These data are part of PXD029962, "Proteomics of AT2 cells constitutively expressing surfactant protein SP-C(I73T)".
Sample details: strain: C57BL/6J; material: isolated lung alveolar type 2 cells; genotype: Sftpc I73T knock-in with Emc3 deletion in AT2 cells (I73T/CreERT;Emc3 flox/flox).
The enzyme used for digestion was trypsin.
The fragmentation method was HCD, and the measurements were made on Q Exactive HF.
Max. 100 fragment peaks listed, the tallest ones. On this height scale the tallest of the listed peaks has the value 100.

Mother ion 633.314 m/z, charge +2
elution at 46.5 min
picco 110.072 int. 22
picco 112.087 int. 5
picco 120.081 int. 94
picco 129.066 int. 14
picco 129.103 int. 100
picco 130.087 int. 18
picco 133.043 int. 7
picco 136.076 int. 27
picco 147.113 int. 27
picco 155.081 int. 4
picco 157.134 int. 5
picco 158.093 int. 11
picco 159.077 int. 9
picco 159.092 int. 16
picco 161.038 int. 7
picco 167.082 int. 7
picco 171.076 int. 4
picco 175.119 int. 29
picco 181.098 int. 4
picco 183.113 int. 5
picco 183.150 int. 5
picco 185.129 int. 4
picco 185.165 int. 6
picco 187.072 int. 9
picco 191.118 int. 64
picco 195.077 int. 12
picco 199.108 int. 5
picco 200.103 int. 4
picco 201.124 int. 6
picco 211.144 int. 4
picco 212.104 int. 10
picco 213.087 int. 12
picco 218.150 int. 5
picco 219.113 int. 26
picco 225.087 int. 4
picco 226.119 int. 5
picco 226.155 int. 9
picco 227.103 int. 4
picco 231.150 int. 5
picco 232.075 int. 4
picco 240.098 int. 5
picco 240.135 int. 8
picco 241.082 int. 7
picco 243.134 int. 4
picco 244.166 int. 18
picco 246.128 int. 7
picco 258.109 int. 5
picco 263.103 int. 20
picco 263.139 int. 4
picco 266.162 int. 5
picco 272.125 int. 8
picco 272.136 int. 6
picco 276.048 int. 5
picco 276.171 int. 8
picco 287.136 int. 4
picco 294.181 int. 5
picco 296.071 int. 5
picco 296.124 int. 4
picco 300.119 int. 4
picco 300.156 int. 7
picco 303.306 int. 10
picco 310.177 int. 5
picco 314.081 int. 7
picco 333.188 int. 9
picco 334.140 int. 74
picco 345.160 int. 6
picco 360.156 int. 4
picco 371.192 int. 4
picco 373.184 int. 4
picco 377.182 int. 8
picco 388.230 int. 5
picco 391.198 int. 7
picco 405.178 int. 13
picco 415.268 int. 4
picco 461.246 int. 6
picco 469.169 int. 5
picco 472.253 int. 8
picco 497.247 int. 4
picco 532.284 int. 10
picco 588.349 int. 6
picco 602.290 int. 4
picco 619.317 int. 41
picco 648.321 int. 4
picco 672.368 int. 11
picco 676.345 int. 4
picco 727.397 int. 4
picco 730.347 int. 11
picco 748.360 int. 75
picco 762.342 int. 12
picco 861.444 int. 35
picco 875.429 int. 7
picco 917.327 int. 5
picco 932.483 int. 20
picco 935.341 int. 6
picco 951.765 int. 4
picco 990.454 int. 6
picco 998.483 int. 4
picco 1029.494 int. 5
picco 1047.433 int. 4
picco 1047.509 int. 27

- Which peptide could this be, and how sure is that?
  AFDAIESAQSAR
Estimated confidence: high
Alternative assignments: none found

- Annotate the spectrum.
  imm(R-NH3) 112.087; imm(F) 120.081; internal AI-CO 157.134; y(1)-NH3 158.093; internal SA 159.077; y(1) 175.119; internal AI 185.129; internal DA 187.072; a(2) 191.118; internal AQ 200.103; b(2) 219.113; internal IE 243.134; internal FD 263.103; internal SAQ 287.136; internal DAI 300.156; y(3) 333.188; b(3) 334.140; a(4) 377.182; b(4) 405.178; y(4) 461.246; y(5) 532.284; y(6)-NH3 602.290; y(6) 619.317; y(7)-H2O 730.347; y(7) 748.360; y(8) 861.444; y(9) 932.483; y(10)-H2O 1029.494; y(10) 1047.509

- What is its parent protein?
  Intermembrane lipid transfer protein VPS13C (Vps13c, Q8BX70), residues 3717 to 3728.

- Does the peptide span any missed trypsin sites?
  No, none.

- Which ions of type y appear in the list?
  y1, y3, y4, y5, y6, y7, y8, y9 and y10.